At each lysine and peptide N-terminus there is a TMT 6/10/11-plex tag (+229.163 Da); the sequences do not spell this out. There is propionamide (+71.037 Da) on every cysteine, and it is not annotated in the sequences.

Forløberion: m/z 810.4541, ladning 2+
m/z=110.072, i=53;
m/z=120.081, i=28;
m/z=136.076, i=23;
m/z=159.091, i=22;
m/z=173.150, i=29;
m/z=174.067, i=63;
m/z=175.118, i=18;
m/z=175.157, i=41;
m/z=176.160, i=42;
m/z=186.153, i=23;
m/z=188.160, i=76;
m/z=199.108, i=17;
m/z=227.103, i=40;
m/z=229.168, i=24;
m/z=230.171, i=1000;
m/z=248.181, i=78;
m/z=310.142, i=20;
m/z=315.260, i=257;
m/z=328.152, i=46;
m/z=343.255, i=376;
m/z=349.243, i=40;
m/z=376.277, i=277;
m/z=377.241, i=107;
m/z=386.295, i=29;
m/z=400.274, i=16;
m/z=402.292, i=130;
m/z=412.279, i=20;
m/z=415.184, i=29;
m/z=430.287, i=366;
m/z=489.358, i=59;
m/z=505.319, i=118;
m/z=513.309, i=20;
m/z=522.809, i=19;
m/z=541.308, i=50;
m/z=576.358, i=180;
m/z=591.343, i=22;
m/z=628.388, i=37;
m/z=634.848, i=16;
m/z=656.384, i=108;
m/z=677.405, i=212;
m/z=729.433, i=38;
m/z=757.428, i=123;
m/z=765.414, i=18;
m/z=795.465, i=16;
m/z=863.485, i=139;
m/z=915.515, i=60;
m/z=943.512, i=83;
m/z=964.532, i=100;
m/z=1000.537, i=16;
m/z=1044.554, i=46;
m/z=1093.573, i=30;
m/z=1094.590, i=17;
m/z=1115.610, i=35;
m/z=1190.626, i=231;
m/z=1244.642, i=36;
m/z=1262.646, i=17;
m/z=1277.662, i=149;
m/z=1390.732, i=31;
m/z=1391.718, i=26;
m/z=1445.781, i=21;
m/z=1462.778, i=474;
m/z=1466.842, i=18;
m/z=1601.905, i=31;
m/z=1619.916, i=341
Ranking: {"LSPETWTAEK": "99%"}
Mods: only the fixed ones; Protein: NADH dehydrogenase [ubiquinone] 1 alpha subcomplex assembly factor 4 (Ndufaf4, Q9D1H6); Residues: 126-135; Protein's organism: Mus musculus; Order not fixed by the main ion series: none
Matched peaks:
m/z=110.072, i=53, id=unassigned;
m/z=120.081, i=28, id=unassigned;
m/z=136.076, i=23, id=unassigned;
m/z=159.091, i=22, id=imm(W);
m/z=173.150, i=29, id=unassigned;
m/z=174.067, i=63, id=unassigned;
m/z=175.118, i=18, id=unassigned;
m/z=175.157, i=41, id=unassigned;
m/z=176.160, i=42, id=unassigned;
m/z=186.153, i=23, id=unassigned;
m/z=188.160, i=76, id=unassigned;
m/z=199.108, i=17, id=PE-CO internal;
m/z=227.103, i=40, id=PE internal;
m/z=229.168, i=24, id=unassigned;
m/z=230.171, i=1000, id=cleaved tag;
m/z=248.181, i=78, id=unassigned;
m/z=310.142, i=20, id=PET-H2O internal;
m/z=315.260, i=257, id=a1;
m/z=328.152, i=46, id=PET internal;
m/z=343.255, i=376, id=b1;
m/z=349.243, i=40, id=unassigned;
m/z=376.277, i=277, id=y1;
m/z=377.241, i=107, id=unassigned;
m/z=386.295, i=29, id=unassigned;
m/z=400.274, i=16, id=unassigned;
m/z=402.292, i=130, id=a2;
m/z=412.279, i=20, id=b2-H2O;
m/z=415.184, i=29, id=SPET internal;
m/z=430.287, i=366, id=b2;
m/z=489.358, i=59, id=unassigned;
m/z=505.319, i=118, id=y2;
m/z=513.309, i=20, id=unassigned;
m/z=522.809, i=19, id=unassigned;
m/z=541.308, i=50, id=unassigned;
m/z=576.358, i=180, id=y3;
m/z=591.343, i=22, id=unassigned;
m/z=628.388, i=37, id=a4;
m/z=634.848, i=16, id=unassigned;
m/z=656.384, i=108, id=b4;
m/z=677.405, i=212, id=y4;
m/z=729.433, i=38, id=a5;
m/z=757.428, i=123, id=b5;
m/z=765.414, i=18, id=unassigned;
m/z=795.465, i=16, id=unassigned;
m/z=863.485, i=139, id=y5;
m/z=915.515, i=60, id=a6;
m/z=943.512, i=83, id=b6;
m/z=964.532, i=100, id=y6;
m/z=1000.537, i=16, id=unassigned;
m/z=1044.554, i=46, id=b7;
m/z=1093.573, i=30, id=y7;
m/z=1094.590, i=17, id=unassigned;
m/z=1115.610, i=35, id=unassigned;
m/z=1190.626, i=231, id=y8;
m/z=1244.642, i=36, id=b9;
m/z=1262.646, i=17, id=unassigned;
m/z=1277.662, i=149, id=y9;
m/z=1390.732, i=31, id=unassigned;
m/z=1391.718, i=26, id=unassigned;
m/z=1445.781, i=21, id=unassigned;
m/z=1462.778, i=474, id=unassigned;
m/z=1466.842, i=18, id=unassigned;
m/z=1601.905, i=31, id=unassigned;
m/z=1619.916, i=341, id=p

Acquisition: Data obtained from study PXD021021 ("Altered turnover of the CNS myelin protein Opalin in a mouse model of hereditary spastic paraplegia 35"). Taxonomy: Mus musculus. The sample: material: brain myelin; mixed conditions: wild type and FA2H knockout at 6, 13 and 17 months. Enzyme: trypsin. The instrument was LTQ Orbitrap Velos. Note that fragments of known charge are reported as if singly charged.